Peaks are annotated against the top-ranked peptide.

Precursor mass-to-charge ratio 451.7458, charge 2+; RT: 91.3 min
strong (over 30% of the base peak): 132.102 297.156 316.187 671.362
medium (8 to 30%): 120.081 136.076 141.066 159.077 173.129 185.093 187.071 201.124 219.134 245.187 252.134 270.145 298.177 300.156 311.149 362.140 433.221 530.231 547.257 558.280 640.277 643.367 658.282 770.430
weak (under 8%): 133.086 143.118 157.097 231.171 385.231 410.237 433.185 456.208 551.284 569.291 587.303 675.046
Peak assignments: y1 +L at 132.102 | y2 +S at 219.134 | y3 +P at 316.187 | b2 +GE at 187.071 | b3 +L at 300.156 | b6 +SSL at 587.303 | y2-H2O at 201.124 | y3-H2O at 298.177 | b5-H2O at 456.208 | b6-H2O at 569.291 | a2 at 159.077 | internal PS-CO at 157.097 | internal PS at 185.093
Possible identities: {"GELSSLPSL": "98%"}
Modified residues: none | Chemical formula: C39H67N9O15 | Calculated mass: 901.4757 Da | Mass error: +1.5 ppm | Explained intensity: 49% | Bonds covered: 5 of 8 | Protein: Protein flightless-1 homolog (FLII, Q13045) | Taxon: Homo sapiens | Neutral mass: 901.477 Da | Residues the ladder does not order: G1-E2, S4-L6

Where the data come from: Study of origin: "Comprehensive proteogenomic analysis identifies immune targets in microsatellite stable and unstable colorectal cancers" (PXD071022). The sample was sourced from Homo sapiens. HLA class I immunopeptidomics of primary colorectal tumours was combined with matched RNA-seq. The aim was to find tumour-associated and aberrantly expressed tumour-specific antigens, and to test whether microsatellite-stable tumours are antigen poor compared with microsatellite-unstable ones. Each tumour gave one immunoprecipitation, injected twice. The workflow contained no protease digestion step. Acquisition was done on Orbitrap Ascend.